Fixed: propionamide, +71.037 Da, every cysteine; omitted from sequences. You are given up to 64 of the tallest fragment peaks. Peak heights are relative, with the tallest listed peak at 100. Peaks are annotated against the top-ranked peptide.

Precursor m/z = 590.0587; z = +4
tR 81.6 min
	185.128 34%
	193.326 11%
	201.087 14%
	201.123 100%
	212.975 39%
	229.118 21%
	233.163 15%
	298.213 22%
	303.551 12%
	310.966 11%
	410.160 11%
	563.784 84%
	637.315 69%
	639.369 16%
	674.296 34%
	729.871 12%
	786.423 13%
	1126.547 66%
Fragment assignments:
mz,ion
786.423,y6
1126.547,y9 +PEN
563.784,y9²⁺
637.315,y10²⁺ +F
229.118,b2 +DL
674.296,b7
201.123,a2
185.128,int. AI
201.087,int. AE
298.213,int. AIL
Suggested sequence: DLSSAEAILALFPENFHQNLK
How sure: strong, 90%
Mods: none
Monoisotopic mass: 2356.2063 Da
Precursor error: -0.3 ppm
Matched intensity: 78%
Bonds covered: 5 of 20
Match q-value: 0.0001
Source protein: COMM domain-containing protein 9 (COMMD9, Q2TBN5)
Location: 75-95
Species: Bos taurus
Neutral mass: 2356.206 Da
Stretches of unproven order: D1-L2, S3-A7, I8-L11, P13-N15, F16-K21

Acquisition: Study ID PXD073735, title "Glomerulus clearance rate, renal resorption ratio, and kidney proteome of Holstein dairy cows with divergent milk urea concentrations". Material from Bos taurus was analysed. Sample conditions: strain: German Holstein; material: kidney cortex and medulla; medium: total mixed ration, 15% crude protein. Cleavage enzyme: trypsin. Source instrument: Q Exactive HF.